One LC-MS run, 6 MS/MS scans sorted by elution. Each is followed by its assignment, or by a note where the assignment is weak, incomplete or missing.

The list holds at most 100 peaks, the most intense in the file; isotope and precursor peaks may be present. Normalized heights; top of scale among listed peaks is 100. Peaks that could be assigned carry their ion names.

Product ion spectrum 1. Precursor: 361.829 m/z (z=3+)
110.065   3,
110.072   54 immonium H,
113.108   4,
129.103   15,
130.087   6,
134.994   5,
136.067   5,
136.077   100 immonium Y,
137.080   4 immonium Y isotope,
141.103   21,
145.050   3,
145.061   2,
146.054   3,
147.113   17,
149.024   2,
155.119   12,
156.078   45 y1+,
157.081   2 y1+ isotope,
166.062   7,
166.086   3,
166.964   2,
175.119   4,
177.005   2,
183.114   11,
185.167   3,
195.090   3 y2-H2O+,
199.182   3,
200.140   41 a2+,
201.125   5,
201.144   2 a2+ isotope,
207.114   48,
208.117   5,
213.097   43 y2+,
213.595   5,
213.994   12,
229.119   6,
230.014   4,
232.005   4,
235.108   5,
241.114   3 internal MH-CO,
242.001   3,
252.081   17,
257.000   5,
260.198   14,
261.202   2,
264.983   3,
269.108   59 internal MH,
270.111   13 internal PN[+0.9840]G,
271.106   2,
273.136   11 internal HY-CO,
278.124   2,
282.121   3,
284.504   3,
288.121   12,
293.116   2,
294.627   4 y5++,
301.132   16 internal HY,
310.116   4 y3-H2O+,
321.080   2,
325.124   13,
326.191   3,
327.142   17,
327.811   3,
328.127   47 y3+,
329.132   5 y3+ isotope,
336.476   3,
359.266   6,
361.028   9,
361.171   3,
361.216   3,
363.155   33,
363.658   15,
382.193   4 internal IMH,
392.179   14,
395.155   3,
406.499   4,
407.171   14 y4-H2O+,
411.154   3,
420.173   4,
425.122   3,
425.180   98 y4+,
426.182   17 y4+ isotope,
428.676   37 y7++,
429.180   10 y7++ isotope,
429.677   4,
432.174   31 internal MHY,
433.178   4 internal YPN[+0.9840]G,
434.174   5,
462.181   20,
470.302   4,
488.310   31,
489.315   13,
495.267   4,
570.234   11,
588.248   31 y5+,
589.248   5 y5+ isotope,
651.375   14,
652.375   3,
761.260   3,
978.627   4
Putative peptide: NIMHYPN[+0.9840]GH (confident)
Theoretical neutral mass: 1082.4604 Da

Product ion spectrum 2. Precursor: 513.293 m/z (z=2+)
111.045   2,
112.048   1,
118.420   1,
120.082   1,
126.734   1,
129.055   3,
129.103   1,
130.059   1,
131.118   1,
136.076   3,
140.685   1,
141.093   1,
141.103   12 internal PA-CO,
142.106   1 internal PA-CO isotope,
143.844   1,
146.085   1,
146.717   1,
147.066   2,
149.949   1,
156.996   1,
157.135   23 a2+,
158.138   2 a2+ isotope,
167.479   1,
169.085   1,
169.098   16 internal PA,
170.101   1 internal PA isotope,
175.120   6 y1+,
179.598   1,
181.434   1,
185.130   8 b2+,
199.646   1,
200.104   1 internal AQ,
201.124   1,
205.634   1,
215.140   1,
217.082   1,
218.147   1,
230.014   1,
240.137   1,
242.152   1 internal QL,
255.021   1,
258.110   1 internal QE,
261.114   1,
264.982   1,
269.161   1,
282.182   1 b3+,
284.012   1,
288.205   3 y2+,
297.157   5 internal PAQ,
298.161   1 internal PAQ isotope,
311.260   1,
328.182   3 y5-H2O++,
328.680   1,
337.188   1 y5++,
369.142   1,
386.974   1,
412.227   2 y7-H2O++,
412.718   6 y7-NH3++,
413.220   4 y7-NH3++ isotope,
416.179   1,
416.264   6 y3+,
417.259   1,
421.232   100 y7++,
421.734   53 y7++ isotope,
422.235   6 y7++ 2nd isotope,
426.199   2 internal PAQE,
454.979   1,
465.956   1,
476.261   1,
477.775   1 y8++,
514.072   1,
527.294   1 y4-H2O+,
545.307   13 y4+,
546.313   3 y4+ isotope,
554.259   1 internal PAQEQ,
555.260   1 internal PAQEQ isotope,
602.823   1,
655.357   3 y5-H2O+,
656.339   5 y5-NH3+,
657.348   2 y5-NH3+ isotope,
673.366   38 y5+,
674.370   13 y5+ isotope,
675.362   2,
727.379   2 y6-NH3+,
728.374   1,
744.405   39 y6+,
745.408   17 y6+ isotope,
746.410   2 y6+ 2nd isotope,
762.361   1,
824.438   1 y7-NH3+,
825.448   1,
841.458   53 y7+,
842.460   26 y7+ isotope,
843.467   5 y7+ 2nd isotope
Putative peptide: ALPAQEQLR (confident)
Theoretical neutral mass: 1024.5665 Da

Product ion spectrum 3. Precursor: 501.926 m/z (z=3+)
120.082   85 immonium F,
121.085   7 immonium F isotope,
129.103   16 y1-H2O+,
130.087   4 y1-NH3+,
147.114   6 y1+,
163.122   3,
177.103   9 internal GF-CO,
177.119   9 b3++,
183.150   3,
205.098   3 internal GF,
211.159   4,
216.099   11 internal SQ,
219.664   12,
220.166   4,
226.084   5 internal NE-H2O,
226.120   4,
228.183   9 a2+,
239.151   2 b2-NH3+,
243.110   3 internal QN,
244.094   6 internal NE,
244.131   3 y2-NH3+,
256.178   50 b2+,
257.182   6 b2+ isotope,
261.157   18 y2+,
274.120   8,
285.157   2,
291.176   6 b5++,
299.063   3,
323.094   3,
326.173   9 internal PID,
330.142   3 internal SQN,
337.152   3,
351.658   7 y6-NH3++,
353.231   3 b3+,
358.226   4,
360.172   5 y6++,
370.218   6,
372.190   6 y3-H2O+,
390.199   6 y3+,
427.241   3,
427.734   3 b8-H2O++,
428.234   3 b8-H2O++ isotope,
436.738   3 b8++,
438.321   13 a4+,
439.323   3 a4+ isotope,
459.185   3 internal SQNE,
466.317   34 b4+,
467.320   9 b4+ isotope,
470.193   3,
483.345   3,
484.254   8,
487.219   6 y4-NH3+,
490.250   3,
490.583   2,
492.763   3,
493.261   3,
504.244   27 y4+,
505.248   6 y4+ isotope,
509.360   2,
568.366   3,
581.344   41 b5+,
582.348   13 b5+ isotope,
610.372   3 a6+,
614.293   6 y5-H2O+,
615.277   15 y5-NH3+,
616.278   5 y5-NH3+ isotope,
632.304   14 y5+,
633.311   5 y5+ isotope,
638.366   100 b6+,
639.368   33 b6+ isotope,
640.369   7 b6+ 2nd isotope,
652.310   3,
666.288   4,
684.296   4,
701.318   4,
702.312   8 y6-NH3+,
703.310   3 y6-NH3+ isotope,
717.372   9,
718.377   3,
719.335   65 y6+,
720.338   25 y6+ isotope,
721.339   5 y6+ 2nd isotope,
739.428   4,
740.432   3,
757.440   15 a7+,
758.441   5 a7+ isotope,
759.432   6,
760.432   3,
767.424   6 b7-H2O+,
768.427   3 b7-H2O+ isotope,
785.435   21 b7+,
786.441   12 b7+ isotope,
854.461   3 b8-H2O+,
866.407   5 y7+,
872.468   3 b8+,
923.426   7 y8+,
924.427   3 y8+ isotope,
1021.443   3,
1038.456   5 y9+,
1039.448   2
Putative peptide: RVPIDGFSQNENK (confident)
Theoretical neutral mass: 1502.7478 Da

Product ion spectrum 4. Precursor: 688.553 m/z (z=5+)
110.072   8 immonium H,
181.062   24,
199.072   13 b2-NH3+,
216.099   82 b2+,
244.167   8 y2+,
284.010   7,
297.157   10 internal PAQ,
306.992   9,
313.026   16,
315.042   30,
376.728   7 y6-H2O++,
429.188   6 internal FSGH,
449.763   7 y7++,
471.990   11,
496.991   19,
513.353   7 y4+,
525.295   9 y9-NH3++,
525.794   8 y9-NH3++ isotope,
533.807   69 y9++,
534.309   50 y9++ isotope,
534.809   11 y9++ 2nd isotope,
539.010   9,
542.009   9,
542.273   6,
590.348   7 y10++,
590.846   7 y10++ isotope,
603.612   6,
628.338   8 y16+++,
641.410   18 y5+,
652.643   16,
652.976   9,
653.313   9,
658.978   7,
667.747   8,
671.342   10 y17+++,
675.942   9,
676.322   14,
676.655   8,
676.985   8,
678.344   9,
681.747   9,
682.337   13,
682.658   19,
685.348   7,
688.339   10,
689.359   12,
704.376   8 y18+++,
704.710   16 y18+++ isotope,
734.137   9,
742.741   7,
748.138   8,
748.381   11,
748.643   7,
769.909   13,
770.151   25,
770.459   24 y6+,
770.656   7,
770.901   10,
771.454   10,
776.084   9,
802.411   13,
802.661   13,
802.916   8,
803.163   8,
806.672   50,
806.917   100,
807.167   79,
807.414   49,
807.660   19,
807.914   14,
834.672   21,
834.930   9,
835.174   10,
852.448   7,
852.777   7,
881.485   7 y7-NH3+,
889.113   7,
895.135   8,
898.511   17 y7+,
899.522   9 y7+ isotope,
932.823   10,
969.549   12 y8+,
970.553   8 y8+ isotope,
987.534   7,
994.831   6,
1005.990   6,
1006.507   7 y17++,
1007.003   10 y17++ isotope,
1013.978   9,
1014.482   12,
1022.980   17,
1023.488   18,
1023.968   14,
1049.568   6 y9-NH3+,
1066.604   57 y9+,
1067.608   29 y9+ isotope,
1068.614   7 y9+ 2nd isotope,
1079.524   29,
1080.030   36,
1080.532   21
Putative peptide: SQFSGHLQNDTLVEHHEQTALPAQEQLRPK (confident)
Theoretical neutral mass: 3437.7076 Da

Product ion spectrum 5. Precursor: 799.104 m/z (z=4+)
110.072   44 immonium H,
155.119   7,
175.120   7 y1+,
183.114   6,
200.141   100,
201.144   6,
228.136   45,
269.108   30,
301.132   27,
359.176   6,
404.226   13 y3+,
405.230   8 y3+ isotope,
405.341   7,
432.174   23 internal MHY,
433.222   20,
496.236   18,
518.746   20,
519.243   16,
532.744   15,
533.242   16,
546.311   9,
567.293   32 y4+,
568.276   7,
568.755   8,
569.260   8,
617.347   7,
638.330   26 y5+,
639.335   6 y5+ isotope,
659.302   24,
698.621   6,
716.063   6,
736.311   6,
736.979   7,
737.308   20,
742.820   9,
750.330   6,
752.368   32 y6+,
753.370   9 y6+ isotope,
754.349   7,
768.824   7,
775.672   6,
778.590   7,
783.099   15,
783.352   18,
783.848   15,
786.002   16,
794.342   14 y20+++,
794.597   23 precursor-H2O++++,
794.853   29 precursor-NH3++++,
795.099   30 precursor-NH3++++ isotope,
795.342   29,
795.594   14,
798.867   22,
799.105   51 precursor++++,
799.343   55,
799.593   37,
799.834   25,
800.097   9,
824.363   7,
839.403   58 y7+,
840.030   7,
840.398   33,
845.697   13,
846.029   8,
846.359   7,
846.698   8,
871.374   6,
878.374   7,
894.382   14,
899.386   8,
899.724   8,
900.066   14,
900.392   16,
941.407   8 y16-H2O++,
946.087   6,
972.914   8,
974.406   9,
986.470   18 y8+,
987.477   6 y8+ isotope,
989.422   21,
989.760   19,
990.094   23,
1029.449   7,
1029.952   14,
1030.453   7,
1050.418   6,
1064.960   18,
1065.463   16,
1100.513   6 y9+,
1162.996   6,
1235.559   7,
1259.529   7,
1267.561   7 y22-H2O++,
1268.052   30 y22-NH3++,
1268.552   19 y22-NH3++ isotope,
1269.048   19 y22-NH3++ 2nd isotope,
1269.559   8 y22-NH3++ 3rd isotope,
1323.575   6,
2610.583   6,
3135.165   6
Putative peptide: IMHYPNGHAIC[+57.0215]IANGHC[+57.0215]M[+15.9949]NFSNAYTQR (possible); else IM[+15.9949]HYPNGHAIC[+57.0215]IANGHC[+57.0215]MNFSNAYTQR (unlikely)

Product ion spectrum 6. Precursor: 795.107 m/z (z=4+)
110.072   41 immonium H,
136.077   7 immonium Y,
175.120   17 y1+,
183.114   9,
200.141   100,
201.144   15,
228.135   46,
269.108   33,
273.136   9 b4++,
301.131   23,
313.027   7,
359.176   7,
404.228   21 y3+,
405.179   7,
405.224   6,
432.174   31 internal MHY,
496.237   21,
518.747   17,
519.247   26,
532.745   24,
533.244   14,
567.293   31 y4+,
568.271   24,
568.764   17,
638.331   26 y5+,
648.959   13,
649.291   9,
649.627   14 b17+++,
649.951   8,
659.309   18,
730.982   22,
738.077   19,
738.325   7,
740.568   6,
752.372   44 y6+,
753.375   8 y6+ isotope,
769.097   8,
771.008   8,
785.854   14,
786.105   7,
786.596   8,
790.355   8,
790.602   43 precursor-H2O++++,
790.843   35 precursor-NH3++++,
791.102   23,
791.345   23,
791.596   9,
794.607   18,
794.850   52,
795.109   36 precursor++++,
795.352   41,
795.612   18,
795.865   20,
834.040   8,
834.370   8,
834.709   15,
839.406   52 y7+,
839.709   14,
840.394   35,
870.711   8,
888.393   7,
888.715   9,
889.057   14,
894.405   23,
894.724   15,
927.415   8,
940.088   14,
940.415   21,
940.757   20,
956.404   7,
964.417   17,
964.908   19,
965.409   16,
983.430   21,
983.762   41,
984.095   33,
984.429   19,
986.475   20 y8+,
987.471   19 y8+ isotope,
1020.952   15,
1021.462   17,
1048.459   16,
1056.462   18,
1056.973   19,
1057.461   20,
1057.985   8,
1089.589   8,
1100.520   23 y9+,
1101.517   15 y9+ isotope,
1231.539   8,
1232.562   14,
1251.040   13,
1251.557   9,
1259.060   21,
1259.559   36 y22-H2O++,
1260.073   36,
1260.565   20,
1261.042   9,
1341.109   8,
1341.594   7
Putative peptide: IMHYPNGHAIC[+57.0215]IANGHC[+57.0215]MNFSNAYTQR (confident)
Theoretical neutral mass: 3176.3950 Da

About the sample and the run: Material from Homo sapiens was analysed. Tandem mass spectra were obtained by HCD.